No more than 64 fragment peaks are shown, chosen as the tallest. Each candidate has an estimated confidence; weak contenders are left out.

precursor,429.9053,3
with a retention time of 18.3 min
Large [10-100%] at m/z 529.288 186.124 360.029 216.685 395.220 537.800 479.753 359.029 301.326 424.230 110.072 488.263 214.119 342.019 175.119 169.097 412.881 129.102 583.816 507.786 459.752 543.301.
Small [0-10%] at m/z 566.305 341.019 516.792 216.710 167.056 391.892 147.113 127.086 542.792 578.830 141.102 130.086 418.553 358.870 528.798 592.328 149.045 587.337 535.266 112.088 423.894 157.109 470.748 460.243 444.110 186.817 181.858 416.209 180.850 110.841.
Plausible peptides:
  NVVGARRSSWR [confident]
Modified residues: none
Theoretical neutral mass: 1286.6956 Da
Precursor error: -1.2 ppm
Matched intensity: 45%
Bond coverage: 7 of 10
Order not fixed by the main ion series: S8-W10
Identified fragments: 529.29 y(9)-NH3²⁺; 186.12 a(2); 537.80 y(9)²⁺; 479.75 y(8)-NH3²⁺; 424.23 y(6)²⁺; 488.26 y(8)²⁺; 214.12 b(2); 175.12 y(1); 459.75 y(7)²⁺; 391.89 y(10)³⁺; 578.83 y(10)-NH3²⁺; 358.87 y(9)³⁺; 528.80 y(9)-H2O²⁺; 587.34 y(10)²⁺; 535.27 y(4); 112.09 immonium R-NH3; 423.89 parent-H2O³⁺; 157.11 y(1)-H2O

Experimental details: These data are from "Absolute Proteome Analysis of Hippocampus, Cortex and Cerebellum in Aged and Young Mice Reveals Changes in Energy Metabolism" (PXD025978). Origin (species): Mus musculus. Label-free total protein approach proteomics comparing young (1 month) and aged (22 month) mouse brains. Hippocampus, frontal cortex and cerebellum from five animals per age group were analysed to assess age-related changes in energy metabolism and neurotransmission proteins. Sample details: strain: C57BL/10J; extract: SDS lysate, MED FASP LysC and trypsin digest. Enzyme used for proteolysis: trypsin. Note that the data were acquired on Q Exactive HF with HCD fragmentation.